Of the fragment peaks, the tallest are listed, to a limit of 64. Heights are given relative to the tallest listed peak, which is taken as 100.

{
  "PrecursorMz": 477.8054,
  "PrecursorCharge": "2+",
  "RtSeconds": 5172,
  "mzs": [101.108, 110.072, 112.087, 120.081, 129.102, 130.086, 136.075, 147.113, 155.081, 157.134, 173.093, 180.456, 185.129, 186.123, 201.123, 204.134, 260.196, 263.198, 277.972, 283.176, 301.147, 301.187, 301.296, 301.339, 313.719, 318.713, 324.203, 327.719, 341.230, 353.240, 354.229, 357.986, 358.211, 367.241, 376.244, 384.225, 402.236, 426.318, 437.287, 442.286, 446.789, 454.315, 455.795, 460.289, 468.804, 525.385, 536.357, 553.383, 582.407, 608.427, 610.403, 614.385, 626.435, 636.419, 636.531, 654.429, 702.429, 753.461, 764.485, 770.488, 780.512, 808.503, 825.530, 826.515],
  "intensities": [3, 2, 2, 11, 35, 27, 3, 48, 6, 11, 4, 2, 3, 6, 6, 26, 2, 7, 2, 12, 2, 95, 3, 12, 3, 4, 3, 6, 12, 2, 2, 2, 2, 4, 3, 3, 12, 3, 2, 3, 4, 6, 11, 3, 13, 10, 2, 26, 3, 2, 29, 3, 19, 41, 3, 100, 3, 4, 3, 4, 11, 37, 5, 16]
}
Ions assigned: 654.429 -> b6 | 301.187 -> y3 | 147.113 -> y1 | 636.419 -> b6-H2O | 808.503 -> b8 | 129.102 -> y1-H2O | 130.086 -> y1-NH3 | 553.383 -> b5 | 204.134 -> y2 | 626.435 -> a6 | 468.804 -> prec-H2O++ | 283.176 -> y3-H2O | 402.236 -> y4 | 341.230 -> b3 | 780.512 -> a8 | 157.134 -> a2 | 525.385 -> a5 | 186.123 -> y2-H2O | 201.123 -> internal VT | 327.719 -> b6++ | 155.081 -> internal PG | 454.315 -> b4 | 753.461 -> y7-NH3 | 770.488 -> y7 | 367.241 -> b7-H2O++ | 318.713 -> b6-H2O++ | 101.108 -> Imm-K | 324.203 -> b3-NH3 | 185.129 -> b2 | 426.318 -> a4 | 384.225 -> y4-H2O | 614.385 -> y6 | 376.244 -> b7++ | 442.286 -> y8++ | 437.287 -> b4-NH3 | 536.357 -> b5-NH3 | 112.087 -> Imm-R-NH3
Proposed sequence: ALRIVTPGK (90%)
Modifications: none; Molecular formula: C43H79N13O11; Error: -6.2 ppm; Backbone bonds with an ion: 8 of 8; From protein: Fructose-bisphosphate aldolase C (Aldoc, P05063); Organism: Mus musculus; Neutral mass: 953.596 Da; Peptide ends: one end was not made by the enzyme

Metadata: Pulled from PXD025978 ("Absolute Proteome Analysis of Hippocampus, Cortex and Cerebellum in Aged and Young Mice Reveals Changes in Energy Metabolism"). Species sampled: Mus musculus. Experimental condition: strain: C57BL/10J; extract: SDS lysate, MED FASP LysC and trypsin digest. Proteolytic enzyme: trypsin. Instrument: Q Exactive HF (fragmentation by HCD).